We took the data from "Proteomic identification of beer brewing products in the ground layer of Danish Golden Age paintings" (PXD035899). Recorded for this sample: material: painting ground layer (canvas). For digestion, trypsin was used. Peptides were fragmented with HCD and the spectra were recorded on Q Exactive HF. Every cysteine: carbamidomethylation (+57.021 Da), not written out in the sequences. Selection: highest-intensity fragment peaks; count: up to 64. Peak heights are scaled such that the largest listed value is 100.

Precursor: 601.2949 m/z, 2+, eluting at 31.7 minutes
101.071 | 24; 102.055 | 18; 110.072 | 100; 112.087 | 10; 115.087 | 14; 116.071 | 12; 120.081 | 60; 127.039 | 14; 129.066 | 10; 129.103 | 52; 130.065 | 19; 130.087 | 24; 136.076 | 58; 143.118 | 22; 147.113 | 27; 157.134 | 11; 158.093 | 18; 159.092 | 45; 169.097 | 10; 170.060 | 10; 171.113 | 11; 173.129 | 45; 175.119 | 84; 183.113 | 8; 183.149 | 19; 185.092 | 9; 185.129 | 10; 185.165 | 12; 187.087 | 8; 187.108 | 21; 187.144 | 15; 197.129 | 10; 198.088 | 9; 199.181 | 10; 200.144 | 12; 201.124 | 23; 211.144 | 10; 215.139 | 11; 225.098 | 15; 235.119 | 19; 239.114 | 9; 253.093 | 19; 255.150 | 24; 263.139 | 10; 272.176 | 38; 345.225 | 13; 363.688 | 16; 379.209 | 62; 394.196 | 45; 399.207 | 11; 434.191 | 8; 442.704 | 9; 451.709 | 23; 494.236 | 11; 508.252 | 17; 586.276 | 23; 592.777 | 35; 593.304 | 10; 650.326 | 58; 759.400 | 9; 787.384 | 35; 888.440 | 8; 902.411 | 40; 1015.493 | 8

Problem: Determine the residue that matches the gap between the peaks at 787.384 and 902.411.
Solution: Spacing 115.027 -> aspartate (D), residue mass 115.027.

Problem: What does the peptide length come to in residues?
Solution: Its length is 10 residues.

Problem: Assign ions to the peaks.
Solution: 175.119 y1; 379.209 y3; 494.236 y4; 593.304 y5; 650.326 y6; 787.384 y7; 394.196 y7++; 902.411 y8; 451.709 y8++; 1015.493 y9; 508.252 y9++; 158.093 y1-NH3; 442.704 y8-H2O++; 272.176 a2; 592.777 precursor-NH3++; 225.098 int(DH-CO); 253.093 int(DH); 110.072 imm. H; 112.087 imm. R-NH3; 120.081 imm. F; 159.092 imm. W

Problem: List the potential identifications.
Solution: WLDHGVDGFR
P(correct): 0.99

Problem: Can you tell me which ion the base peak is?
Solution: The signal at m/z 110.072 is annotated imm. H: the immonium ion of histidine.

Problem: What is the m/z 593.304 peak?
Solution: Identity of m/z 593.304: y5 - the last 5 residues (VDGFR), charge 1+.

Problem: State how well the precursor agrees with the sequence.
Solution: Since the calculated m/z is 601.2911, the error works out to +6.4 ppm.